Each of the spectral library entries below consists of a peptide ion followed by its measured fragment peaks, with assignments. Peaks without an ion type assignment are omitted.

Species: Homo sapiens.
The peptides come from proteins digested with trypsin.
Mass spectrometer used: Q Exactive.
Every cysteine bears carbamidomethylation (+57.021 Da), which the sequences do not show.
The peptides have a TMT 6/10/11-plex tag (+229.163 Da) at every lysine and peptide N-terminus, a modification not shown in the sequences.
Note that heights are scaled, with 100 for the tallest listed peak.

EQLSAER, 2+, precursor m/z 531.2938
> 112.09;8 "immonium R-NH3"
> 157.11;4 "y1-H2O"
> 158.09;24 "y1-NH3"
> 159.08;7 "SA internal"
> 173.09;3 "AE-CO internal"
> 175.12;84 "y1"
> 183.11;2 "LS-H2O internal"
> 201.09;5 "AE internal"
> 201.12;3 "LS internal"
> 214.15;5 "QL-CO internal"
> 230.17;100 "cleaved tag"
> 242.15;4 "QL internal"
> 287.13;8 "y2-NH3"
> 288.12;3 "SAE internal"
> 304.16;3 "y2"
> 331.22;17 "a1"
> 358.17;4 "y3-NH3"
> 359.21;29 "b1"
> 375.20;5 "y3"
> 445.20;4 "y4-NH3"
> 459.28;7 "a2"
> 462.23;8 "y4"
> 487.27;57 "b2"
> 558.29;3 "y5-NH3"
> 572.36;16 "a3"
> 575.31;6 "y5"
> 600.36;29 "b3"
> 659.39;10 "a4"
> 669.37;14 "b4-H2O"
> 685.36;4 "y6-H2O"
> 686.35;4 "y6-NH3"
> 687.39;39 "b4"
> 703.37;18 "y6"
> 730.43;7 "a5"
> 740.41;6 "b5-H2O"
> 758.42;16 "b5"
Conf.: confident, 99%

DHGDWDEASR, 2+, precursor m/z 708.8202
> 110.07;85 "immonium H"
> 112.09;16 "immonium R-NH3"
> 157.11;5 "y1-H2O"
> 158.09;35 "y1-NH3"
> 159.09;29 "immonium W"
> 175.12;100 "y1"
> 195.09;12 "HG internal"
> 201.09;4 "EA internal"
> 217.08;5 "DE-CO internal"
> 230.17;87 "cleaved tag"
> 244.14;5 "y2-H2O"
> 245.08;8 "DE internal"
> 245.12;17 "y2-NH3"
> 262.15;7 "y2"
> 274.12;5 "DW-CO internal"
> 302.11;12 "DW internal"
> 310.11;14 "HGD internal"
> 316.11;5 "DEA internal"
> 316.16;4 "y3-NH3"
> 317.20;7 "a1"
> 333.19;30 "y3"
> 345.20;65 "b1"
> 444.22;13 "y4-H2O"
> 445.20;5 "y4-NH3"
> 454.26;15 "a2"
> 462.23;77 "y4"
> 478.21;23 "b6²⁺"
> 482.26;11 "b2"
> 539.28;10 "b3"
> 560.23;5 "y5-NH3"
> 577.26;6 "y5"
> 636.29;5 "b4-H2O"
> 654.30;61 "b4"
> 745.32;5 "y6-H2O"
> 763.34;57 "y6"
> 812.39;4 "a5"
> 840.39;5 "b5"
> 935.38;13 "y8"
> 937.39;4 "b6-H2O"
> 955.41;27 "b6"
> 1056.46;4 "a7"
> 1072.44;46 "y9"
> 1084.45;5 "b7"
Conf.: confident, 99%

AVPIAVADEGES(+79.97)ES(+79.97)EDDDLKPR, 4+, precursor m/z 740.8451
> 143.12;7 "AV-CO internal"
> 159.08;5 "AD-CO internal"
> 171.11;8 "AV internal"
> 175.12;9 "y1"
> 183.15;7 "PI-CO internal"
> 187.07;9 "AD internal"
> 211.14;3 "PI internal"
> 217.08;5 "DE-CO internal"
> 230.17;46 "cleaved tag"
> 245.08;8 "DE internal"
> 255.14;7 "y2-NH3"
> 272.17;23 "y2"
> 273.21;9 "a1"
> 282.18;3 "PIA internal"
> 286.14;5 "VAD internal"
> 301.21;36 "b1"
> 316.11;3 "ADE internal"
> 371.76;25 "y4²⁺"
> 372.28;14 "a2"
> 400.27;100 "b2"
> 429.27;15 "y5²⁺"
> 455.32;3 "KP internal"
> 471.35;3 "LK internal"
> 486.79;15 "y6²⁺"
> 497.33;8 "b3"
> 544.30;8 "y7²⁺"
> 582.42;13 "a4"
> 608.82;5 "y8²⁺"
> 610.41;60 "b4"
> 612.41;3 "y3-NH3"
> 629.43;4 "y3"
> 643.33;10 "y9-H3PO4²⁺"
> 653.45;11 "a5"
> 681.45;97 "b5"
> 707.85;5 "y10-H3PO4²⁺"
> 742.51;14 "y4"
> 780.52;10 "b6"
> 857.54;7 "y5"
> 972.56;5 "y6"
> 1087.59;3 "y7"
Conf.: confident, 99%

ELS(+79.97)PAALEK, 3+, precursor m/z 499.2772
> 141.10;1 "PA-CO internal"
> 157.13;9 "AL-CO internal"
> 169.10;1 "PA internal"
> 185.13;2 "AL internal"
> 215.14;4 "LE-CO internal"
> 230.17;28 "cleaved tag"
> 243.13;2 "LE internal"
> 244.16;2 "y2-H2O²⁺"
> 331.22;7 "a1"
> 359.21;26 "b1"
> 359.25;2 "y1-NH3"
> 376.27;43 "y1"
> 444.30;4 "a2"
> 472.30;8 "b2"
> 487.31;10 "y2-H2O"
> 505.32;54 "y2"
> 541.32;100 "b3-H3PO4"
> 618.40;23 "y3"
> 638.37;16 "b4-H3PO4"
> 639.29;2 "b3"
> 689.44;14 "y4"
> 709.41;20 "b5-H3PO4"
> 760.47;1 "y5"
> 779.39;2 "a5"
> 780.44;9 "b6-H3PO4"
> 807.38;3 "b5"
> 878.42;1 "b6"
Conf.: confident, 99%

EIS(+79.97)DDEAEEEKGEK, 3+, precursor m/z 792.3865
> 230.17;100 "cleaved tag"
> 245.08;2 "DE internal"
> 331.22;24 "a1"
> 359.21;46 "b1"
> 376.27;28 "y1"
> 444.30;8 "a2"
> 460.30;10 "y4²⁺"
> 472.30;12 "b2"
> 487.31;2 "y2-H2O"
> 505.32;6 "y2"
> 524.82;7 "y5²⁺"
> 541.32;9 "b3-H3PO4"
> 544.33;4 "y3-H2O"
> 562.34;23 "y3"
> 589.34;9 "y6²⁺"
> 653.87;4 "y7²⁺"
> 656.34;18 "b4-H3PO4"
> 673.37;3 "EEKG internal"
> 689.38;9 "y8²⁺"
> 744.90;5 "y9-H2O²⁺"
> 753.90;12 "y9²⁺"
> 759.73;40 "parent-H3PO4³⁺"
> 771.37;21 "b5-H3PO4"
> 811.42;9 "y10²⁺"
> 858.42;3 "b11-H3PO4²⁺"
> 868.93;2 "y11²⁺"
> 900.41;8 "b6-H3PO4"
> 903.44;4 "y12-H3PO4²⁺"
> 919.60;4 "y4"
> 951.45;5 "b13-H3PO4²⁺"
> 959.98;6 "y13-H3PO4²⁺"
> 971.45;5 "b7-H3PO4"
> 1048.63;3 "y5"
> 1100.49;6 "b8-H3PO4"
> 1177.67;3 "y6"
> 1229.54;5 "b9-H3PO4"
> 1358.58;4 "b10-H3PO4"
Conf.: confident, 99%